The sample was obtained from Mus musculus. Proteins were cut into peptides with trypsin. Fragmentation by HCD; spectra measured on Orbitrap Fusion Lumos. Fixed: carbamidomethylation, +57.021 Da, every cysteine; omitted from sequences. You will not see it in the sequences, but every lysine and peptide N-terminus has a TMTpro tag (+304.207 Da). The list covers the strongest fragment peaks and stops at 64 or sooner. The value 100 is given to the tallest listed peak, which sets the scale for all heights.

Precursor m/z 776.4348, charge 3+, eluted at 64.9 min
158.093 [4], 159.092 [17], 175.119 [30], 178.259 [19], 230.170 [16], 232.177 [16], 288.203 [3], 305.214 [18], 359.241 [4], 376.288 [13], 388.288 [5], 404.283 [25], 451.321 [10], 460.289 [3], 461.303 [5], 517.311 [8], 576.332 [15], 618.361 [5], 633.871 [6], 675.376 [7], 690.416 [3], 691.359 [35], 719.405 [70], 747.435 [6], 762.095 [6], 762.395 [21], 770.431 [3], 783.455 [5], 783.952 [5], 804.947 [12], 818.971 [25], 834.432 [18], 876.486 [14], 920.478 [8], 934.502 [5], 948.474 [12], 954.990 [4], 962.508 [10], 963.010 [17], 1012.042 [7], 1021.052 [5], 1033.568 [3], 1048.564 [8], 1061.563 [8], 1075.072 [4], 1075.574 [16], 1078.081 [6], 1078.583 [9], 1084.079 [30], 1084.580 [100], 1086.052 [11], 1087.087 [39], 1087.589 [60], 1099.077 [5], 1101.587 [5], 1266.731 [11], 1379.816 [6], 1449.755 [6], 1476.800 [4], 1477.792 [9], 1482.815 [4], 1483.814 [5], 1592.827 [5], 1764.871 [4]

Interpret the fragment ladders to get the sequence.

The neutral mass of the precursor (m/z 776.4348, 3+) is 2326.283 Da.

The y ladder begins at 19.018 (water plus a proton) and is read from the C-terminus:
y1 175.119: +156.101 = R
y2 288.203: +113.084 = L/I
y3 359.241: +71.038 = A
y4 460.289: +101.048 = T
y5 517.311: +57.022 = G
y6 618.361: +101.050 = T
y7 719.405: +101.044 = T
y8 834.432: +115.027 = D
y9 1266.731: +432.299 = K(+304.21)
y10 1379.816: +113.085 = L/I
What is left from the last y ion to MH+: 947.47 = residues not identified by this step

b fragments, read from the N-terminus, starting with one proton (1.007):
b1 404.283: +403.276 = V with the terminal +304.21
b2 461.303: +57.020 = G
b3 576.332: +115.029 = D
b4 691.359: +115.027 = D
b5 762.395: +71.036 = A
b6 948.474: +186.079 = W
b7 1061.563: +113.089 = L/I

The peptide matched here is VGDDAWIKDTTGTALR; its mass is calculated as 2326.278 Da. Telling L from I takes more than these masses.

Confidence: 99%
Peaks accounted for: y1-NH3 = 158.093, W immonium = 159.092, y1 = 175.119, y2 = 288.203, tag ion = 305.214, y3 = 359.241, a1 = 376.288, b1 = 404.283, y4 = 460.289, b2 = 461.303, y5 = 517.311, b3 = 576.332, y6 = 618.361, y9(2+) = 633.871, y10(2+) = 690.416, b4 = 691.359, y7 = 719.405, b8(2+) = 747.435, b5 = 762.395, precursor-H2O(3+) = 770.431, y11(2+) = 783.455, y11(2+)+i = 783.952, b9(2+) = 804.947, y12(2+) = 818.971, y8 = 834.432, y13(2+) = 876.486, a6 = 920.478, b12(2+) = 934.502, b6 = 948.474, y15(2+) = 962.508, y15(2+)+i = 963.010, b14-NH3(2+) = 1012.042, a7 = 1033.568, b7 = 1061.563, y9 = 1266.731, y10 = 1379.816